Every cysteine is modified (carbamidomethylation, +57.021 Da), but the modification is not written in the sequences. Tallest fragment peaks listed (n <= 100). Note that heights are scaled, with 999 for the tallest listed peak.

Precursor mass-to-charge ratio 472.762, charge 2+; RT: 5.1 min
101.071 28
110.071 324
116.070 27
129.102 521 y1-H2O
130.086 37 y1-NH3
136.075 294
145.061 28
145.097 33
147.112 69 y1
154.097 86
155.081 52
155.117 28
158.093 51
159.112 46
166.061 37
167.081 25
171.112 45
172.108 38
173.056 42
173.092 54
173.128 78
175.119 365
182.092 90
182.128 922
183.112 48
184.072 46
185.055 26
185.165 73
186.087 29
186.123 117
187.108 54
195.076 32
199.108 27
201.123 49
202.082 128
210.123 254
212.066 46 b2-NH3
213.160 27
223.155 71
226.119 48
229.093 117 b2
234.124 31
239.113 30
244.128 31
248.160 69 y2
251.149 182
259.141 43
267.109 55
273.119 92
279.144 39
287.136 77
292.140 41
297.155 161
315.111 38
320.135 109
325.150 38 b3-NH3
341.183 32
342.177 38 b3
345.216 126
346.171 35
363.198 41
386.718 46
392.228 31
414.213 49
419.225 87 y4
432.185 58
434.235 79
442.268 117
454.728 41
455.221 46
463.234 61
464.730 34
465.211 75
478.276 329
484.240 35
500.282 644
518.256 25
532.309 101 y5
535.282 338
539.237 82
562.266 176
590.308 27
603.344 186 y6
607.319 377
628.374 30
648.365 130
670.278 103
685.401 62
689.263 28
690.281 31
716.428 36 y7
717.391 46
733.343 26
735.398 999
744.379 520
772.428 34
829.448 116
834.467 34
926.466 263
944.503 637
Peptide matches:
1. NNLALGNTK	90%
Formula: C39H69N13O14
Backbone bonds with an ion: 6 of 8
Observed mass: 943.509 Da
Order taken from the database: G6-N7

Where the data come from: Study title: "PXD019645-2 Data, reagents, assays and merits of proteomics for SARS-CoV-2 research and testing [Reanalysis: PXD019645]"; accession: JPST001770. Proteolytic enzyme: trypsin. Measurements were performed with Orbitrap Fusion Lumos as the instrument.